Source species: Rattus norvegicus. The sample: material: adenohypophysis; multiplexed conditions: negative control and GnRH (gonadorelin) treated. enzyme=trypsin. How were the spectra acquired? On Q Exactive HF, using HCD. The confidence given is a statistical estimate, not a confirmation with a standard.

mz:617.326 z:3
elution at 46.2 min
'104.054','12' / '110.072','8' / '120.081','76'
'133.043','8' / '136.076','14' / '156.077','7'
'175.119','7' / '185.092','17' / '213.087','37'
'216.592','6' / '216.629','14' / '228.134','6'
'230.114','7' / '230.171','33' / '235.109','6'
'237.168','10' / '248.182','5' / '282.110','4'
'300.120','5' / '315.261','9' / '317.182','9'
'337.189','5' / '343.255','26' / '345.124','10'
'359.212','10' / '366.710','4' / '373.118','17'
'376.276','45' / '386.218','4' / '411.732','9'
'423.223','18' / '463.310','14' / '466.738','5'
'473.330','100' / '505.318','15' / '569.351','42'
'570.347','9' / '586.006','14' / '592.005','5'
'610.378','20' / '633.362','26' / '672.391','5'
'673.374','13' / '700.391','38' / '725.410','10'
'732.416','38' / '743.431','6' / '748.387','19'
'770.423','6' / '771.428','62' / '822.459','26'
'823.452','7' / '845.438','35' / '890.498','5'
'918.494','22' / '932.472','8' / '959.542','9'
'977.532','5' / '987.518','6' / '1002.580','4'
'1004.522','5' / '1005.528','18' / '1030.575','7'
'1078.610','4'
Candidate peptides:
1. [+229.1629]-LPEMAFSPDC[+57.0215]PK[+229.1629] | 99%
Modified residues: a TMT 6/10/11-plex tag on the N-terminus, carbamidomethylation on C10 and a TMT 6/10/11-plex tag on K12; Calculated monoisotopic mass: 1848.9520 Da; Explained intensity: 69%; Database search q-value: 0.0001; Observed mass: 1848.956 Da; Residues the ladder does not order: P2-E3
Explained peaks:
104.054: imm(M)
120.081: imm(F)
133.043: imm(C(cam))
185.092: internal SP
213.087: internal PD
230.171: intact tag
235.109: internal FS
237.168: y2^2+
282.110: internal SPD-H2O
300.120: internal SPD
315.261: a1
317.182: y3^2+
343.255: b1
373.118: internal PDC[+57.0215]
376.276: y1
423.223: y5^2+
466.738: y6^2+
473.330: y2
569.351: b3
633.362: y3
700.391: b4
743.431: a5
748.387: y4
771.428: b5
845.438: y5
890.498: a6
918.494: b6
932.472: y6
977.532: a7
987.518: b7-H2O
1005.528: b7